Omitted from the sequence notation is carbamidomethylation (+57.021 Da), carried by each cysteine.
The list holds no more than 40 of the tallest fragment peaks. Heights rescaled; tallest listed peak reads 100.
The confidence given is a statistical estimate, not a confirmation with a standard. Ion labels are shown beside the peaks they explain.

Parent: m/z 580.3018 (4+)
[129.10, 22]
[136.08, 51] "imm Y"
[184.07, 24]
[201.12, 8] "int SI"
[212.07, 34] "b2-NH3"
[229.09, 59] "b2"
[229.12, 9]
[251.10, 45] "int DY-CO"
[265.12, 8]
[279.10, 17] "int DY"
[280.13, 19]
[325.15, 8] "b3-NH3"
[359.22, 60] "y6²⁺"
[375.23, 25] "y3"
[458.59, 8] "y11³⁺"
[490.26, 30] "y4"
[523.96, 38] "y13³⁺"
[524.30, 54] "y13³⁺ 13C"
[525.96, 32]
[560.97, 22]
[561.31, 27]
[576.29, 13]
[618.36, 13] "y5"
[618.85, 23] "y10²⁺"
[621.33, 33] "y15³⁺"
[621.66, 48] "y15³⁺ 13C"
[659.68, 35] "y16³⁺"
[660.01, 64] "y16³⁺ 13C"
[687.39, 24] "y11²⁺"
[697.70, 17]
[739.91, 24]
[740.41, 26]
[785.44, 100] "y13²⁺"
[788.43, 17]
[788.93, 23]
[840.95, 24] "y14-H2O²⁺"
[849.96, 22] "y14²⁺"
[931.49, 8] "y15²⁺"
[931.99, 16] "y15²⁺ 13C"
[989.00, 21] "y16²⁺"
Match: NNIDYEPVHLYKDVKDSIR
Chance of being right: 99%
Modified residues: none | Molecular formula: C103H160N28O33 | Precursor error: +3.4 ppm | Bonds covered: 11 of 18 | Protein match: 5'-nucleotidase domain-containing protein 3 (NT5DC3, Q86UY8)

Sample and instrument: Taxon: Homo sapiens. Proteolysis was carried out with trypsin. Note that fragmentation was by HCD.